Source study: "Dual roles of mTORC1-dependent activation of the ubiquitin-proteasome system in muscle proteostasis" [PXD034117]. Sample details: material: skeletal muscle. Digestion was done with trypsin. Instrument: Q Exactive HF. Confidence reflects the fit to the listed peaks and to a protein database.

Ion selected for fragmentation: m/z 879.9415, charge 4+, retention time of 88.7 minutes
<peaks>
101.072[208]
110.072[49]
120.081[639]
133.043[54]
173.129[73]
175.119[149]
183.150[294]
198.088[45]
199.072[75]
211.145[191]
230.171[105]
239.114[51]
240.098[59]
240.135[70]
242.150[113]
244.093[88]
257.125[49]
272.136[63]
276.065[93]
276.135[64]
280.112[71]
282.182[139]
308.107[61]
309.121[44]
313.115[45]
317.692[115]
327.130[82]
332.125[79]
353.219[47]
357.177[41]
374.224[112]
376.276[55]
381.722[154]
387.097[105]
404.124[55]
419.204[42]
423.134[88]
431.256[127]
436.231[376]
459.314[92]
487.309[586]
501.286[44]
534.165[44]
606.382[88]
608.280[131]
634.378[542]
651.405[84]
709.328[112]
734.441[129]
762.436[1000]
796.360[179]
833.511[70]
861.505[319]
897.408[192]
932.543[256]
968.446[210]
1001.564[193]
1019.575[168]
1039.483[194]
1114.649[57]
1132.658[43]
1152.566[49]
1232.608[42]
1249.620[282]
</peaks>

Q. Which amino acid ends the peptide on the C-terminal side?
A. It is arginine (R).

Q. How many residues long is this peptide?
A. It has 30 residues.

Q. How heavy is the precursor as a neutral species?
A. 3515.737 Da, where the mass equals 4 times (m/z − 1.00728).

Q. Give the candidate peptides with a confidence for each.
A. (tmt)-GSLFQVASLQDC(cam)FLQQSEPLAATSTGDFNR
Confidence: 99%
Not ruled out: none close

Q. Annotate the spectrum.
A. 762.436 (b5) | 120.081 (imm. F) | 487.309 (b3) | 634.378 (b4) | 436.231 (y3) | 861.505 (b6) | 183.150 (PL-CO internal) | 1249.620 (y12) | 932.543 (b7) | 968.446 (y9) | 101.072 (imm. Q) | 1039.483 (y10) | 1001.564 (b8-H2O) | 897.408 (y8) | 211.145 (PL internal) | 796.360 (y7) | 1019.575 (b8) | 175.119 (y1) | 282.182 (PLA internal) | 608.280 (y5) | 734.441 (a5) | 242.150 (LQ internal) | 374.224 (b2) | 709.328 (y6) | 230.171 (tag ion) | 276.065 (DC(cam) internal) | 459.314 (a3) | 244.093 (QD internal) | 423.134 (DC(cam)F internal) | 606.382 (a4) | 280.112 (C(cam)F-CO internal) | 833.511 (a6) | 276.135 (y4²⁺) | 272.136 (y2-NH3) | 308.107 (C(cam)F internal) | 1114.649 (b9-H2O) | 404.124 (QDC(cam) internal) | 133.043 (imm. C(cam)) | 257.125 (QQ internal) | 1152.566 (y11) | 353.219 (PLAA internal) | 1132.658 (b9) | 419.204 (y3-NH3) | 357.177 (LQD internal)

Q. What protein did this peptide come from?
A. Thrombospondin-4 (Thbs4, Q9Z1T2), residues 194 to 223.

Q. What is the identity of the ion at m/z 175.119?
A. It is y1 at m/z 175.119: the last residue (R), charge 1+.